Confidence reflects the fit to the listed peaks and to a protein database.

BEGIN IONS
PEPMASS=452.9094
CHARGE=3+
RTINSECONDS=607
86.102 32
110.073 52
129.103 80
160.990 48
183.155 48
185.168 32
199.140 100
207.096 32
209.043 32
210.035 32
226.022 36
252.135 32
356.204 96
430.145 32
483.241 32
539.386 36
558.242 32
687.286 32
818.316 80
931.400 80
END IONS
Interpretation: KVVVIMEHC[Carbamidomethyl]NK [more likely than not, 80%]; alternatively KVIVVMEHC[Carbamidomethyl]NK [less likely, 10%]
Precursor neutral mass: 1355.706 Da
Marked peaks, taking the likeliest candidate:
mz,ion
110.073,immonium H
539.386,b5
558.242,y4
687.286,y5
818.316,y6
931.400,y7

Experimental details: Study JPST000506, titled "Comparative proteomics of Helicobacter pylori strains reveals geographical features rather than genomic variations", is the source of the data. The sample: organism: Helicobacter pylori. The protease here was trypsin.